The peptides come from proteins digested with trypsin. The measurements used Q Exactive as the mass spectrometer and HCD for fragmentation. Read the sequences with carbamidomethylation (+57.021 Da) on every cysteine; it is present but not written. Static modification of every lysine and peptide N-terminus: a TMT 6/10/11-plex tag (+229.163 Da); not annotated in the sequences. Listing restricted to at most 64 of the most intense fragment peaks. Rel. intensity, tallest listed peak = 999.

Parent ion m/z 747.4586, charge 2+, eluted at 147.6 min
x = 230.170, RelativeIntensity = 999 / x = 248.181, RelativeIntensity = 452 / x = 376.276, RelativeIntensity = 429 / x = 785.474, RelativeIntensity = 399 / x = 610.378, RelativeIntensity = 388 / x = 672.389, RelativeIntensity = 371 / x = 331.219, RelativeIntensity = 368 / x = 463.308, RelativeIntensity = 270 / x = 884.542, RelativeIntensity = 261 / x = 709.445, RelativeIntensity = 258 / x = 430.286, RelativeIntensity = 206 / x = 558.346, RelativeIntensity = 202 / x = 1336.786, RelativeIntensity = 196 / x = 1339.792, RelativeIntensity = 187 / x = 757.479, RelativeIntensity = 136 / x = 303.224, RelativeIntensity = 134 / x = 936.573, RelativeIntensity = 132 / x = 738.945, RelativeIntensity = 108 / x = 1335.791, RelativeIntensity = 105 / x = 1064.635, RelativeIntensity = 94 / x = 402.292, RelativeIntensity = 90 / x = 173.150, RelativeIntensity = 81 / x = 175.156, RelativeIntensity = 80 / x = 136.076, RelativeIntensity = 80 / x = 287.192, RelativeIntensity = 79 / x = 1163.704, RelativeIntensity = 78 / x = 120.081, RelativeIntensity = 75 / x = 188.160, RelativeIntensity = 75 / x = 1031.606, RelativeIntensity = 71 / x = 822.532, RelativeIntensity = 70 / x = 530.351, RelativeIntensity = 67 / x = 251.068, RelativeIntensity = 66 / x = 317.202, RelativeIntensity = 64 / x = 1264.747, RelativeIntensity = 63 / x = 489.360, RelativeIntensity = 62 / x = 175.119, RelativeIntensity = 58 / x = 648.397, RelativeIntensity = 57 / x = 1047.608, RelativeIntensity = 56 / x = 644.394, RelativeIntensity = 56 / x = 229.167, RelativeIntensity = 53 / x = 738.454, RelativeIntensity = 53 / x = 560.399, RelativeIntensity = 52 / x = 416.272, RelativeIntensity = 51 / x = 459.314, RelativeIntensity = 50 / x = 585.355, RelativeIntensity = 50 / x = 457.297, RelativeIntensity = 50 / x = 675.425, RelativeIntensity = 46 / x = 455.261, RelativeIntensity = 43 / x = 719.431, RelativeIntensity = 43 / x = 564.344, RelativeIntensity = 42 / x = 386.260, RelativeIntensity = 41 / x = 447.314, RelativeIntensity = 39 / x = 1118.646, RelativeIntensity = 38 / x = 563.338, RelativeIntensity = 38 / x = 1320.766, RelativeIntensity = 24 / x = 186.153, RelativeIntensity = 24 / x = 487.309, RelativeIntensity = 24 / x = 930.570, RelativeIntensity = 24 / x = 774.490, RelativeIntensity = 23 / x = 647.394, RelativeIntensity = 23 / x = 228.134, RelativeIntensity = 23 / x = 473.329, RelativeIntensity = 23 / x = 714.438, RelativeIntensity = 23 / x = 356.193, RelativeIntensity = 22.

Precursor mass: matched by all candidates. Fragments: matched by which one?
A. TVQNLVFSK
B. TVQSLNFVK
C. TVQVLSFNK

Option: A; peptide: TVQNLVFSK. Matched b and y ions by option: 16 for A, 8 for B and 8 for C.

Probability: 0.99
Ion assignments: 230.170 [intact tag], 376.276 [y1], 785.474 [b5], 610.378 [y3], 672.389 [b4], 331.219 [b1], 463.308 [y2], 884.542 [b6], 709.445 [y4], 430.286 [b2], 558.346 [b3], 757.479 [a5], 303.224 [a1], 936.573 [y6], 738.945 [precursor-NH3++], 1064.635 [y7], 402.292 [a2], 1163.704 [y8], 120.081 [immonium F], 1031.606 [b7], 822.532 [y5], 530.351 [a3], 1047.608 [y7-NH3], 644.394 [a4], 738.454 [precursor-H2O++], 455.261 [int VQNL], 1118.646 [b8], 228.134 [int VQ], 356.193 [int QNL]